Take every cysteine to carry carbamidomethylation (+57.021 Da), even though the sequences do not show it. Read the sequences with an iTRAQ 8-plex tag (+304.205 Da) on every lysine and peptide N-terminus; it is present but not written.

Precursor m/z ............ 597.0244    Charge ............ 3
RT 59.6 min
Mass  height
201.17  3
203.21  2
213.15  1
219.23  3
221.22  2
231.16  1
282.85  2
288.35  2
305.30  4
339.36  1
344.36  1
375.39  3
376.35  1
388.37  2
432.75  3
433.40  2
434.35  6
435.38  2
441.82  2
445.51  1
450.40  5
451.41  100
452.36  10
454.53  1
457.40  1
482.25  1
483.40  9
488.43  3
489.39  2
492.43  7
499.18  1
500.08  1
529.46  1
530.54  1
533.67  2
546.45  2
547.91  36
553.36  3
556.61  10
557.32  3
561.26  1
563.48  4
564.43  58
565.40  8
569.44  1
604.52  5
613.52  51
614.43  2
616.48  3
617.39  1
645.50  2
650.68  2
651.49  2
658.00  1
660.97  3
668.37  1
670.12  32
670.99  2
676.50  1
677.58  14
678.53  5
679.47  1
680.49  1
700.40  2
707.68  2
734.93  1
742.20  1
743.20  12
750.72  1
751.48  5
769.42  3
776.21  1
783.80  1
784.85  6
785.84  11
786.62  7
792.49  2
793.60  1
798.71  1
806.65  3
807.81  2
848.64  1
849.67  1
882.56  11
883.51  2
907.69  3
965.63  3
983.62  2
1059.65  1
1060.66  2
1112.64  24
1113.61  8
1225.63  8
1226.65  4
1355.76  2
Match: EFSTLTELLK
Reliability: 99%
Runners-up: -
Modifications: only the fixed ones
Elemental formula: C68[13C]14H137N17[15N]2O24
Monoisotopic mass: 1788.0494 Da
Precursor error: +1.1 ppm
Intensity explained: 75%
Cleavages seen: 7 of 9
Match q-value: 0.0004
Precursor neutral mass: 1788.051 Da
Annotated peaks:
mz,ion
434.35,b1
435.38,b1 isotope
451.41,y1
452.36,y1 isotope
483.40,b6-H2O²⁺
492.43,b6²⁺
546.45,y2-H2O
547.91,b7-H2O²⁺
553.36,a2
556.61,b7²⁺
563.48,b2-H2O
564.43,y2
565.40,y2 isotope
604.52,b8-H2O²⁺
613.52,b8²⁺
660.97,b9-H2O²⁺
670.12,b9²⁺
677.58,y3
751.48,b4-H2O
769.42,b4
806.65,y4
882.56,b5
883.51,b5 isotope
907.69,y5
965.63,b6-H2O
983.62,b6
1112.64,b7
1113.61,b7 isotope
1225.63,b8
1226.65,b8 isotope

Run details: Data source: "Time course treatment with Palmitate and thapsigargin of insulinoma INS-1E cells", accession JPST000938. The specimen is from Rattus rattus. Recorded for this sample: material: INS-1E insulinoma cells; strain: INS-1E. The proteins were cleaved with trypsin. Acquired on LTQ Orbitrap Velos with CID. The fragment scans are low resolution (about ±0.5 m/z).